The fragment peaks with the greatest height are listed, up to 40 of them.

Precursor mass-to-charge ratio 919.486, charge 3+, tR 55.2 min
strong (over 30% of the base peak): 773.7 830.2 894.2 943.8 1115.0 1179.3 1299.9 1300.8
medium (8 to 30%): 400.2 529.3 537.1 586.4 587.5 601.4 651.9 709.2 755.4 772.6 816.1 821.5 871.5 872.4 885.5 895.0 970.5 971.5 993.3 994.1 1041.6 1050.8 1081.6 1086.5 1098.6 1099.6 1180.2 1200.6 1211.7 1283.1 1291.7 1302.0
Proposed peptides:
1. [TMT6plex]-QVEK[TMT6plex]EETNEIQVVNEEPQR	0.99
Mods: a TMT 6/10/11-plex tag on the N-terminus and a TMT 6/10/11-plex tag on K4; Calculated mass: 2755.4394 Da; Intensity explained: 72%; Bond coverage: 14 of 18; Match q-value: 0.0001; Protein's organism: Homo sapiens; Observed mass: 2755.436 Da; Residues whose order the peaks leave open: V2-E3, K4-E5, N14-E15, P17-Q18
Annotation: 400.2 y3; 529.3 y4; 537.1 b5^2; 586.4 b3; 601.4 b6^2; 651.9 b7^2; 709.2 b8^2; 755.4 y6-NH3; 772.6 y6; 773.7 b9^2; 830.2 b10^2; 871.5 y7; 894.2 b11^2; 943.8 b12^2 or b4; 970.5 y8; 971.5 y8 iso1; 993.3 b13^2; 1081.6 y9-NH3; 1086.5 y16^2; 1098.6 y9; 1099.6 y9 iso1; 1115.0 b15^2; 1179.3 b16^2; 1200.6 y18^2; 1211.7 y10; 1291.7 b18^2

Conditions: Sample source (organism): Homo sapiens. The sample: fraction: 5. Cleaved with trypsin. Instrument and fragmentation method: Orbitrap Fusion Lumos, CID. Fragment m/z values are accurate only to about 0.5.